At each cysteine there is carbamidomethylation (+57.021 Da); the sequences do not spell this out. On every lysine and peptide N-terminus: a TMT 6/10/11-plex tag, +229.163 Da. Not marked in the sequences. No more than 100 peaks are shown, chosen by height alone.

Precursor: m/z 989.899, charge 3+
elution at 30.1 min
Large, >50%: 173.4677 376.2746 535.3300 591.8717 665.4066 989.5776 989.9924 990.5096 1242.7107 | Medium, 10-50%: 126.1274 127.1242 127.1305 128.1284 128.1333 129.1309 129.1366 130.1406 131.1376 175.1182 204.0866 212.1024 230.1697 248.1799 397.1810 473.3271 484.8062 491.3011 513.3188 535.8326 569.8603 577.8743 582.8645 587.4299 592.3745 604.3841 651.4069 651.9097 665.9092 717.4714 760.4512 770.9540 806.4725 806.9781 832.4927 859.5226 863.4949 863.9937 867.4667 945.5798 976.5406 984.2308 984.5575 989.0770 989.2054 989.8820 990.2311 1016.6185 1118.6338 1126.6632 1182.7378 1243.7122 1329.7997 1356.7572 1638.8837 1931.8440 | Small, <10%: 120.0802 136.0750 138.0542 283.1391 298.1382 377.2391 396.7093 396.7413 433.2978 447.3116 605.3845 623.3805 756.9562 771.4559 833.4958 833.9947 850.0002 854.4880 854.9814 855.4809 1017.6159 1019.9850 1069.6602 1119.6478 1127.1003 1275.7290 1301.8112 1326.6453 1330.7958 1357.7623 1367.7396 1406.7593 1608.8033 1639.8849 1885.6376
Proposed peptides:
1. KPFHTLFPNANPEALDLLDK (confident)
Theoretical neutral mass: 2966.6838 Da; Bond coverage: 15 of 19; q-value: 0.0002; From protein: Mitogen-activated protein kinase (CTHT_0063880, G0SEI6); Protein positions: 274-293
What each peak is: [(120.0802, "imm(F)"), (126.1274, "tag reporter"), (127.1242, "tag reporter"), (127.1305, "tag reporter"), (128.1284, "tag reporter"), (128.1333, "tag reporter"), (129.1309, "tag reporter"), (129.1366, "tag reporter"), (130.1406, "tag reporter"), (131.1376, "tag reporter"), (212.1024, "PN internal"), (230.1697, "tag ion"), (283.1391, "PNA internal"), (298.1382, "PEA internal"), (376.2746, "y1"), (397.1810, "PNAN internal"), (484.8062, "b4++"), (491.3011, "y2"), (535.3300, "b5++"), (535.8326, "b5++ iso1"), (582.8645, "b6-H2O++"), (587.4299, "b1"), (591.8717, "b6++"), (592.3745, "b6++ iso1"), (604.3841, "y3"), (605.3845, "y3 iso1"), (665.4066, "b7++"), (665.9092, "b7++ iso1"), (717.4714, "y4"), (770.9540, "b9++"), (771.4559, "b9++ iso1"), (806.4725, "b10++"), (806.9781, "b10++ iso1"), (832.4927, "y5"), (833.4958, "y5 iso1"), (854.4880, "b11-H2O++"), (863.4949, "b11++"), (863.9937, "b11++ iso1"), (945.5798, "y6"), (976.5406, "b13++"), (984.2308, "precursor-NH3+++"), (984.5575, "precursor-NH3+++ iso1"), (1016.6185, "y7"), (1017.6159, "y7 iso1"), (1069.6602, "b5"), (1182.7378, "b6"), (1242.7107, "y9"), (1243.7122, "y9 iso1"), (1301.8112, "a7"), (1329.7997, "b7"), (1330.7958, "b7 iso1"), (1356.7572, "y10"), (1357.7623, "y10 iso1"), (1638.8837, "y13"), (1639.8849, "y13 iso1")]

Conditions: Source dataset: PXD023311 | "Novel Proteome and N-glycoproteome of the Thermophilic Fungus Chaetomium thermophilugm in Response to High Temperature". The sample analysed here came from Thermochaetoides thermophila. The sample: strain: CGMCC 3.17990; material: mycelium; medium: CCM medium; time: 3 days growth; temperature: 30, 50 and 55 °C mixed in one TMT set; fraction: 15. The proteins were cleaved with trypsin. Setup: Q Exactive Plus, HCD.